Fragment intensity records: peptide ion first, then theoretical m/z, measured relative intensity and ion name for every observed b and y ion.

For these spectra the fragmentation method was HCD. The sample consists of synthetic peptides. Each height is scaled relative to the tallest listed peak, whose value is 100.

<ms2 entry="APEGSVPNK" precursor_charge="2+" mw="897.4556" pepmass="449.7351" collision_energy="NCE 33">
<productMz>147.113 169.097 261.156 298.140 355.161 358.208 414.217 457.277 541.262 601.330 730.373 827.426</productMz>
<int>25 20 9 4 3 100 68 5 3 42 54 8</int>
<annotation>"y1" "b2" "y2" "b3" "b4" "y3" "y8^2" "y4" "b6" "y6" "y7" "y8"</annotation>
</ms2>

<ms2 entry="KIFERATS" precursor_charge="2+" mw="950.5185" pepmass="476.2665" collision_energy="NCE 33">
<productMz>242.186 434.236 563.278 710.347 823.431</productMz>
<int>3 5 9 100 55</int>
<annotation>"b2" "y4" "y5" "y6" "y7"</annotation>
</ms2>

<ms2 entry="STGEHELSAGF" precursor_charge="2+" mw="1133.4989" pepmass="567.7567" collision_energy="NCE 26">
<productMz>166.086 189.087 223.108 294.145 381.177 456.707 473.717 485.217 512.210 524.241 641.253 754.337 841.369 912.406 946.427 969.427</productMz>
<int>82 11 100 10 7 3 4 8 5 12 16 28 33 48 17 66</int>
<annotation>"y1" "b2" "y2" "y3" "y4" "b9^2" "y9^2" "b10^2" "b5" "y10^2" "b6" "b7" "b8" "b9" "y9" "b10"</annotation>
</ms2>

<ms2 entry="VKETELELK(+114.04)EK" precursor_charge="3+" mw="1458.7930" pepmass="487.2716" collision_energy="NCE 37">
<productMz>147.113 228.171 276.155 294.155 357.213 458.261 518.293 587.304 631.377 700.388 760.420 829.430 873.504 1103.594</productMz>
<int>14 15 30 2 11 7 100 34 74 16 41 9 10 2</int>
<annotation>"y1" "b2" "y2" "b5^2" "b3" "b4" "y3" "b5" "y4" "b6" "y5" "b7" "y6" "y8"</annotation>
</ms2>

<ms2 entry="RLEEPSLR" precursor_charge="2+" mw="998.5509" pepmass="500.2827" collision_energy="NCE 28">
<productMz>175.119 270.192 288.203 356.685 399.235 472.288 528.278 601.330 712.362 730.373 825.446 843.457</productMz>
<int>62 4 4 3 27 100 97 23 33 14 38 29</int>
<annotation>"y1" "b2" "y2" "b6^2" "b3" "y4" "b4" "y5" "b6" "y6" "b7" "y7"</annotation>
</ms2>

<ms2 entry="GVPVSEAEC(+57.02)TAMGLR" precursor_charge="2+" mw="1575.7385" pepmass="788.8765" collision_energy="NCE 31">
<productMz>157.097 175.119 254.150 288.203 345.224 353.218 440.250 476.265 547.302 648.350 710.832 808.380 937.423 1008.460 1137.503 1224.535 1323.603 1420.656</productMz>
<int>4 11 14 2 14 2 1 9 10 12 35 27 32 42 21 100 15 9</int>
<annotation>"b2" "y1" "b3" "y2" "y3" "b4" "b5" "y4" "y5" "y6" "y13^2" "y7" "y8" "y9" "y10" "y11" "y12" "y13"</annotation>
</ms2>

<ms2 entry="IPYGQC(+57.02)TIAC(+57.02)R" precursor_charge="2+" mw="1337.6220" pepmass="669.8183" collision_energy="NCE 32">
<productMz>175.119 211.144 335.150 374.207 406.187 431.229 454.707 519.271 559.287 564.750 613.276 620.318 780.349 820.366 908.408 965.429 1128.492 1225.545</productMz>
<int>6 16 3 3 14 3 1 9 2 8 100 16 31 2 11 72 49 13</int>
<annotation>"y1" "b2" "y2" "b3" "y3" "b4" "y7^2" "y4" "b5" "y9^2" "y10^2" "y5" "y6" "b7" "y7" "y8" "y9" "y10"</annotation>
</ms2>

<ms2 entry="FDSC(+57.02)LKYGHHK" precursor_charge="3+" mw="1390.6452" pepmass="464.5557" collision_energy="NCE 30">
<productMz>147.113 263.103 284.172 385.209 421.231 441.751 478.252 521.766 565.282 622.796 641.315 769.410 882.494 1042.525 1108.488</productMz>
<int>13 16 21 2 4 5 15 13 69 100 27 20 11 1 2</int>
<annotation>"y1" "b2" "y2" "y6^2" "y3" "y7^2" "y4" "y8^2" "y9^2" "y10^2" "y5" "y6" "y7" "y8" "b9"</annotation>
</ms2>

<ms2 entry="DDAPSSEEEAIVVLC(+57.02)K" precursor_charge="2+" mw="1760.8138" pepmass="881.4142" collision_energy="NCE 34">
<productMz>147.113 231.061 302.098 307.143 399.151 420.228 519.296 618.364 730.869 731.448 766.387 802.486 931.528 960.343 1031.380 1060.571 1189.613 1276.645 1363.677 1460.730</productMz>
<int>33 72 23 100 7 77 73 54 64 10 7 28 25 3 4 25 14 19 18 7</int>
<annotation>"y1" "b2" "b3" "y2" "b4" "y3" "y4" "y5" "y13^2" "y6" "y14^2" "y7" "y8" "b9" "b10" "y9" "y10" "y11" "y12" "y13"</annotation>
</ms2>

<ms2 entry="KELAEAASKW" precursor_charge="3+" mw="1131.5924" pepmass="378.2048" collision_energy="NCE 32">
<productMz>205.097 258.145 333.192 371.229 420.224 442.266 491.261 562.298 571.309 642.346</productMz>
<int>17 43 61 61 70 100 61 26 52 17</int>
<annotation>"y1" "b2" "y2" "b3" "y3" "b4" "y4" "y5" "b5" "b6"</annotation>
</ms2>

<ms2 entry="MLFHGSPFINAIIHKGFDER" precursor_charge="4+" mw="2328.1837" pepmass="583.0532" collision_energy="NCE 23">
<productMz>245.132 304.162 376.190 385.686 433.898 444.720 459.221 471.593 501.262 515.763 552.967 557.804 572.784 593.322 608.303 623.278 646.671 650.344 673.313 676.017 695.694 706.886 733.388 751.373 780.420 789.916 828.946 888.432 917.434 1030.518</productMz>
<int>4 16 4 6 14 2 9 15 17 12 12 26 8 27 8 5 4 100 9 6 14 33 10 13 7 2 3 3 43 6</int>
<annotation>"b2" "y2" "y6^2" "b7^2" "y11^3" "y7^2" "b8^2" "y12^3" "y8^2" "b9^2" "y14^3" "y9^2" "b10^2" "y10^2" "b11^2" "y5" "y17^3" "y11^2" "b6" "b18^3" "y18^3" "y12^2" "y19^3" "y6" "y13^2" "b14^2" "y14^2" "y7" "b8" "b9"</annotation>
</ms2>

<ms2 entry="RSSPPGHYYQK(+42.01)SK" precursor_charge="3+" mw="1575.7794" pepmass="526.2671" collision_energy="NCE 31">
<productMz>147.113 234.145 263.143 331.172 360.183 404.250 428.225 441.714 498.251 523.246 525.278 532.309 582.299 587.275 623.814 667.330 672.328 695.372 710.846 715.844 719.358 858.436 882.422 995.495 1052.516 1149.569 1173.544</productMz>
<int>10 10 1 14 83 15 7 28 27 14 2 13 100 15 8 2 10 58 1 5 21 69 5 1 7 5 1</int>
<annotation>"y1" "y2" "b5^2" "b3" "b7^2" "y3" "b4" "b8^2" "y7^2" "b9^2" "b5" "y4" "b6" "b10^2" "y10^2" "y11^2" "b11^2" "y5" "y12^2" "b12^2" "b7" "y6" "b8" "y7" "y8" "y9" "b10"</annotation>
</ms2>

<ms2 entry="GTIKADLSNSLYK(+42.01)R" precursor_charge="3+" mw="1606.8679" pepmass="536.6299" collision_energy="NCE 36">
<productMz>159.076 175.119 254.648 311.190 345.224 400.255 471.293 494.259 508.288 586.320 621.372 699.404 708.404 786.436 822.447 900.479 909.479 987.511</productMz>
<int>4 19 4 2 19 3 5 1 100 19 28 12 28 6 11 3 3 2</int>
<annotation>"b2" "y1" "y3^2" "y4^2" "y2" "b4" "b5" "b10^2" "y3" "b6" "y4" "b7" "y5" "b8" "y6" "b9" "y7" "b10"</annotation>
</ms2>

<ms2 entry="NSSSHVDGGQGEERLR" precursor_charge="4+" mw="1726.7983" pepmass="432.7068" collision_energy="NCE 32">
<productMz>175.119 202.082 222.656 287.177 288.203 351.698 380.209 444.238 444.304 451.560 472.749 480.571 501.260 509.582 538.592 558.773 573.347 608.307 676.837 720.353</productMz>
<int>11 5 5 22 3 2 51 17 2 43 13 34 87 21 30 100 2 70 10 6</int>
<annotation>"y1" "b2" "y3^2" "y4^2" "y2" "y5^2" "y6^2" "y7^2" "y3" "y12^3" "y8^2" "y13^3" "y9^2" "y14^3" "y15^3" "y10^2" "y4" "y11^2" "y12^2" "y13^2"</annotation>
</ms2>